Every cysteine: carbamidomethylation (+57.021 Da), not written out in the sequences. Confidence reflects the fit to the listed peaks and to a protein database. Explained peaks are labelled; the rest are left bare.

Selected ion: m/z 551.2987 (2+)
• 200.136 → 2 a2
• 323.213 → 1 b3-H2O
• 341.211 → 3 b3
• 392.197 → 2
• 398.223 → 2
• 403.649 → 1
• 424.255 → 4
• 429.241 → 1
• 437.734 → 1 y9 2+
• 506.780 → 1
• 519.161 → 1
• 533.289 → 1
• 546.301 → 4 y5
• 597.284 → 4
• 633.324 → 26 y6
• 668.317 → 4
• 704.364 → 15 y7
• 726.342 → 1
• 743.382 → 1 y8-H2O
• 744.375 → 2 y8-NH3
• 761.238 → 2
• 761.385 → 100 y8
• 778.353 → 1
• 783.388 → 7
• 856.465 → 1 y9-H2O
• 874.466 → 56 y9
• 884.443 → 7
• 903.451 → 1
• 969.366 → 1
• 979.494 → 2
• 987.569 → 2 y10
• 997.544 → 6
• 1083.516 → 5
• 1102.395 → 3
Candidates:
* NLIGASGSNIR, 0.99
Elemental formula: C45H80N16O16
Calculated mass: 1100.5938 Da
Error: -10.0 ppm
Backbone bonds with an ion: 6 of 10
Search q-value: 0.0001
Observed mass: 1100.583 Da
Order not fixed by the main ion series: G7-R11

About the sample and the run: This sample is of Periconia digitata origin. Sample details: strain: Y3 (CNCM I-4278); material: mycelium. Proteolysis was carried out with trypsin. MS used: timsTOF Pro.